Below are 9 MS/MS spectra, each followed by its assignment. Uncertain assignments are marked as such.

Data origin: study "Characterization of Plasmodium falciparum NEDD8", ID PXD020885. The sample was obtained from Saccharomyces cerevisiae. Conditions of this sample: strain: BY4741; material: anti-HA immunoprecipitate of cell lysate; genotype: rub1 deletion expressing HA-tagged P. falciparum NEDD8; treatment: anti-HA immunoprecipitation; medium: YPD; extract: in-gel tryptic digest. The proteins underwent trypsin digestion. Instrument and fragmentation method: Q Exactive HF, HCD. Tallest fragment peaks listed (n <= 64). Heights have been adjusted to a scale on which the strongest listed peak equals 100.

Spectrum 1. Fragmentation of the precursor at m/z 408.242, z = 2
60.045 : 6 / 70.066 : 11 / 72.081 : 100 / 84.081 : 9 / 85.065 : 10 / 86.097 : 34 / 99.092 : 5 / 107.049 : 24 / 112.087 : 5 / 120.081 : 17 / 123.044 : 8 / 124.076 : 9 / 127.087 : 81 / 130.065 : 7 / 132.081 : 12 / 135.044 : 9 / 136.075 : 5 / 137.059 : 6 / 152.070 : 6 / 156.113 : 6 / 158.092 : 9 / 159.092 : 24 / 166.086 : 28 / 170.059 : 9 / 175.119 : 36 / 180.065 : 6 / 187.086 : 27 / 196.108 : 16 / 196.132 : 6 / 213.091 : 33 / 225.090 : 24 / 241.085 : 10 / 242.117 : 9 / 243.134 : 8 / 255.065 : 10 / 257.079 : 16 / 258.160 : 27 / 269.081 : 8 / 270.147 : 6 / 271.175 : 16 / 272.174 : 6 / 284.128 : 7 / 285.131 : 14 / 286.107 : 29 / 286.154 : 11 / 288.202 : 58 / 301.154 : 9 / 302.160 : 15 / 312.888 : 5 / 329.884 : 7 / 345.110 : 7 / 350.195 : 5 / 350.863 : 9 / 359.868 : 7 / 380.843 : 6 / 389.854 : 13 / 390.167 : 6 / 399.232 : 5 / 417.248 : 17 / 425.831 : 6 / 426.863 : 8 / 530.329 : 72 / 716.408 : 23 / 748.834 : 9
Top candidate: VNGKEIR (prob. 50%); else anything else (prob. 50%)
What each peak is: 175.12 -> y1 | 288.20 -> y2 | 417.25 -> y3 | 716.41 -> y6 | 399.23 -> b4 | 158.09 -> y1-NH3 | 271.18 -> y2-NH3 | 350.20 -> y6-NH3(2+) | 196.11 -> b2-H2O | 72.08 -> imm. V | 84.08 -> imm. K-NH3 | 86.10 -> imm. L/I | 112.09 -> imm. R-NH3

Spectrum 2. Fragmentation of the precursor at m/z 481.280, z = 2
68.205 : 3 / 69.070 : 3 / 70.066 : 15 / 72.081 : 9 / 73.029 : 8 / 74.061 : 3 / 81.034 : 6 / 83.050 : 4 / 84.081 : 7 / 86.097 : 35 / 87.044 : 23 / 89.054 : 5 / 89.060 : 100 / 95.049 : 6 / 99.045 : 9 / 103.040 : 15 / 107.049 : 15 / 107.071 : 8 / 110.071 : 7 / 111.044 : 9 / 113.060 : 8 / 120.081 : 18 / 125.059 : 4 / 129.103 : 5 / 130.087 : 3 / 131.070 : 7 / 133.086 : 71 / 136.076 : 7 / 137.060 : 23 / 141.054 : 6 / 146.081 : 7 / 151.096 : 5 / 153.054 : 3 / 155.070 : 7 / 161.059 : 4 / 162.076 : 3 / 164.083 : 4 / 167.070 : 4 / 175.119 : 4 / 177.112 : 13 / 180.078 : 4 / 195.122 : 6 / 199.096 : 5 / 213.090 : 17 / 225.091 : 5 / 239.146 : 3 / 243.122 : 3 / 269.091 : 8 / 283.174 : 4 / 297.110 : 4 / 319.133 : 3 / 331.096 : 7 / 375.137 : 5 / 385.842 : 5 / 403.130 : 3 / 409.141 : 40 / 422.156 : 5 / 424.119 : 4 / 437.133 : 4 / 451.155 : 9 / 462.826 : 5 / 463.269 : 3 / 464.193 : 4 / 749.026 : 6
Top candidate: no reliable match

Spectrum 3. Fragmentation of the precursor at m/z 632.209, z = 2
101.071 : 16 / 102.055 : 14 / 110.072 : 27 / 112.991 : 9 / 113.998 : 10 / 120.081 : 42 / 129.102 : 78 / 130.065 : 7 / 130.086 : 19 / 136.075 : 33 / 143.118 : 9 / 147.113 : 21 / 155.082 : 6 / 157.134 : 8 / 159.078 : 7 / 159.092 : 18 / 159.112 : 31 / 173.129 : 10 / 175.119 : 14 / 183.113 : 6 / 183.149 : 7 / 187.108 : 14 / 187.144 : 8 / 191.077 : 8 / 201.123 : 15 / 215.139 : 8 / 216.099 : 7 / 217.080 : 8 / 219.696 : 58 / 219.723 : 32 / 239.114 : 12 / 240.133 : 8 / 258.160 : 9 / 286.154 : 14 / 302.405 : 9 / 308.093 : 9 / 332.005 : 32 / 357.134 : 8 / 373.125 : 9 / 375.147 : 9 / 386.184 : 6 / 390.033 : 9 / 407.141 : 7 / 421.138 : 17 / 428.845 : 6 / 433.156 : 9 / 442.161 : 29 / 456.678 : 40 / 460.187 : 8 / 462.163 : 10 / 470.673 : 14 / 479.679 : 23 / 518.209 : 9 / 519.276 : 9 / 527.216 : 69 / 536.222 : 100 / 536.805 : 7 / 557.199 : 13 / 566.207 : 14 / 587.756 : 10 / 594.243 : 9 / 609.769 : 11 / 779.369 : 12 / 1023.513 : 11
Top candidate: none found

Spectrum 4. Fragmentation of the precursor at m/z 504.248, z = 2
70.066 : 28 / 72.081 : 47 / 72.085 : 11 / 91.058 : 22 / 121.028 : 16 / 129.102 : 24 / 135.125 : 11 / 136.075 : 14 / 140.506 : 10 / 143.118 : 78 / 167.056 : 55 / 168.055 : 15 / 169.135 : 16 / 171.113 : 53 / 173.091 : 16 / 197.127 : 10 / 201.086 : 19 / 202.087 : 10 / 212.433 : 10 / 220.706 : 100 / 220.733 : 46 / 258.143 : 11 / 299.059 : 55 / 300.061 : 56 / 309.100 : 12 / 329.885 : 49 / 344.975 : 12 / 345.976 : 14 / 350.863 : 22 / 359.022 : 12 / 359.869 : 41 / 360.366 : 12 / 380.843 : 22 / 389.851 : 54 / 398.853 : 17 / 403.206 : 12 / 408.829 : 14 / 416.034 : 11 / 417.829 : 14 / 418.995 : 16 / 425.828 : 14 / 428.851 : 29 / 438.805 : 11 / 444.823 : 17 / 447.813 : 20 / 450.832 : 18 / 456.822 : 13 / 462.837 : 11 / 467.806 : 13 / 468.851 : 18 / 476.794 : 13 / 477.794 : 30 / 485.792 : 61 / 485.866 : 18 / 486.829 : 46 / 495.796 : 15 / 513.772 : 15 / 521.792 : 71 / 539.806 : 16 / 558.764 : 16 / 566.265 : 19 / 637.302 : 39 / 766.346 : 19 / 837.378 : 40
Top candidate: AVAEAYNNR (prob. 85%); else anything else (prob. 15%)
Elemental formula: C42H66N14O15; Matched intensity: 20%; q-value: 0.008; Order not fixed by the main ion series: A1-V2, N7-R9
What each peak is: 403.21 -> y3 | 566.27 -> y4 | 637.30 -> y5 | 766.35 -> y6 | 837.38 -> y7 | 171.11 -> b2 | 143.12 -> a2 | 72.08 -> imm. V | 136.08 -> imm. Y

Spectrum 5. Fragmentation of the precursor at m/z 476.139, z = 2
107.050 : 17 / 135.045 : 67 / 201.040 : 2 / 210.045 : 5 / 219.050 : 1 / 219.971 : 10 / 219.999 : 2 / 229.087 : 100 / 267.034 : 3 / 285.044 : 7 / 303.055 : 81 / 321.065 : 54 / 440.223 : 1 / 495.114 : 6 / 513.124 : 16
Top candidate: none found

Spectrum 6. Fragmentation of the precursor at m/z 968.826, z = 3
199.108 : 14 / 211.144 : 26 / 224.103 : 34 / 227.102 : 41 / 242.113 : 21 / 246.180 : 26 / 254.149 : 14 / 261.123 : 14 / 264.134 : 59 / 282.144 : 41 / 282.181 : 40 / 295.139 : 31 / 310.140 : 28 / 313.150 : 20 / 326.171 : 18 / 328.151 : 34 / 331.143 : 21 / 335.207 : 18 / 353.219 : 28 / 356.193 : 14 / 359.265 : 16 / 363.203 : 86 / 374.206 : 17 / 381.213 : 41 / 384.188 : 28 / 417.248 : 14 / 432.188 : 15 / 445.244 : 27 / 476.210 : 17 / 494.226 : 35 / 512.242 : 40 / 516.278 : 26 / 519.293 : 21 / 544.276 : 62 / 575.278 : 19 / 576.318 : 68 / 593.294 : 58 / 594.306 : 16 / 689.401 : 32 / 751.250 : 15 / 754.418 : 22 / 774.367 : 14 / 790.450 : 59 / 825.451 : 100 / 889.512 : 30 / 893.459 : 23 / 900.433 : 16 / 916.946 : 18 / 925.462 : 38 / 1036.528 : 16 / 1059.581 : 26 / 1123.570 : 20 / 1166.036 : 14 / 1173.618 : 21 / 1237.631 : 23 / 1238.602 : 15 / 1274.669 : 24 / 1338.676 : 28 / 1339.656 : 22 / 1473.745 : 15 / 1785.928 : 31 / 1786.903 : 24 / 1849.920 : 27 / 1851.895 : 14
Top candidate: unidentified

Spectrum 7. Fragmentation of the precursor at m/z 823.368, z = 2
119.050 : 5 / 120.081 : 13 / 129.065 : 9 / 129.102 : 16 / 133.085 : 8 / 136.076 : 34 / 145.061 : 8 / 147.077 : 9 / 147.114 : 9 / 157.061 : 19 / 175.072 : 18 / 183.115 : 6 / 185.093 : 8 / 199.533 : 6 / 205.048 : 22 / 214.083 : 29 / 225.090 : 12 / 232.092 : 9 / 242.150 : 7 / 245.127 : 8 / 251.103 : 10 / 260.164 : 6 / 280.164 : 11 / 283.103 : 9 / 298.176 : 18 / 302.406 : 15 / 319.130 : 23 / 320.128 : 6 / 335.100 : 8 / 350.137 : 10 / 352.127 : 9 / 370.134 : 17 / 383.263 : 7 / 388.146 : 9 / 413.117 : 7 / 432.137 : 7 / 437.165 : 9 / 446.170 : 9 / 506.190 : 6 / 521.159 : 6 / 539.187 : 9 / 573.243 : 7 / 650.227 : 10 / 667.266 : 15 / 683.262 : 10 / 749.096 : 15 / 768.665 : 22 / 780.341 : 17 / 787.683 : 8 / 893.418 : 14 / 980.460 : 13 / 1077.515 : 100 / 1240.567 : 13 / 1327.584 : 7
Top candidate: unidentified

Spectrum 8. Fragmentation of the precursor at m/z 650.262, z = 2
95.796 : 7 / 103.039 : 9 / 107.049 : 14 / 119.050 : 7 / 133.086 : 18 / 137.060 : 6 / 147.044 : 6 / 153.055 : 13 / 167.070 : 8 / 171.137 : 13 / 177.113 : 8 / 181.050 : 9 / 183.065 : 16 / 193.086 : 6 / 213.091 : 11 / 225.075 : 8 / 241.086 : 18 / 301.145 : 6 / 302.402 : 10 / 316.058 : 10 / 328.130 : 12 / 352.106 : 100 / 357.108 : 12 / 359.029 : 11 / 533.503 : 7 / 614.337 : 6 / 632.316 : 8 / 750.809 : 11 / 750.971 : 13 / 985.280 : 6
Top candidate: no reliable match

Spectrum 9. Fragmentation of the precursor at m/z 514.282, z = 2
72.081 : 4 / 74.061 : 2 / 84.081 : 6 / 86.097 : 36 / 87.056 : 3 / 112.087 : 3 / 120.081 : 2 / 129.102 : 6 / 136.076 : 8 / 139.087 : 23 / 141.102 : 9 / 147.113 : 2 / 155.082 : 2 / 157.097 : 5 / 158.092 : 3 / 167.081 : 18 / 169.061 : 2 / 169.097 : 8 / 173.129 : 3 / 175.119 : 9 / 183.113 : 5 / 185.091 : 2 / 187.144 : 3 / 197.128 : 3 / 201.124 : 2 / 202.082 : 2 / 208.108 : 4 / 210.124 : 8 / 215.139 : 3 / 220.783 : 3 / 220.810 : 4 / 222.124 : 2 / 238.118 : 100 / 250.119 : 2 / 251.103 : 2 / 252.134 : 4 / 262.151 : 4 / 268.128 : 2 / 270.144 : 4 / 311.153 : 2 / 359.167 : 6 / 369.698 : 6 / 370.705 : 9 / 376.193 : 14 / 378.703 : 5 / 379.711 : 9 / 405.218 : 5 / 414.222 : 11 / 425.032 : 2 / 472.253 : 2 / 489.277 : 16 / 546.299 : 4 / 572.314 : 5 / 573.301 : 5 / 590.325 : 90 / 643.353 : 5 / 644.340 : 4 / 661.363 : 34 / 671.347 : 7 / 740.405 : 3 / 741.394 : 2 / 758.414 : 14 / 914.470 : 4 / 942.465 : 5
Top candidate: unidentified